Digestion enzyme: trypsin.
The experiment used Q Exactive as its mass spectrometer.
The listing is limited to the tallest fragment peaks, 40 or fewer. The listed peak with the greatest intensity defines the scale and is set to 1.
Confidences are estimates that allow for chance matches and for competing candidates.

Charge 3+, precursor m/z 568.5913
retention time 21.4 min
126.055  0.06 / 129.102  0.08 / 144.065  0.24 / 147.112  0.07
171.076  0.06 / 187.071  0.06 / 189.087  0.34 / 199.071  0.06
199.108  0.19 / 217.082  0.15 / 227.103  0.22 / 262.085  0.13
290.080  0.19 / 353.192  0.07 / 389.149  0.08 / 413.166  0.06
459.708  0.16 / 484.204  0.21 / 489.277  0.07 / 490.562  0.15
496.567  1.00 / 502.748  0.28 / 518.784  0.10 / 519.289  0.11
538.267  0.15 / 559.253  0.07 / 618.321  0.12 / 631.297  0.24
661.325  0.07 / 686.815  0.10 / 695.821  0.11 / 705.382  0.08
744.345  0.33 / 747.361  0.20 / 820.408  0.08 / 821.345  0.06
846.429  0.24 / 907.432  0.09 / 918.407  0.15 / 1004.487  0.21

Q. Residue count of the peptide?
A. It has 16 residues.

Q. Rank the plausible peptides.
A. DTPEGEAPSDSDKVEK (99%)

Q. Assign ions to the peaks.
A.
- 147.112: y1 +K
- 705.382: y6
- 353.192: y6++
- 820.408: y7 +D
- 907.432: y8 +S
- 1004.487: y9 +P
- 502.748: y9++
- 538.267: y10++ +A
- 631.297: y12++ +GE
- 695.821: y13++ +E
- 744.345: y14++ +P
- 496.567: y14+++
- 217.082: b2 +DT
- 129.102: y1-H2O
- 686.815: y13-H2O++
- 199.071: b2-H2O
- 189.087: a2
- 413.166: int PEGE
- 484.204: int PEGEA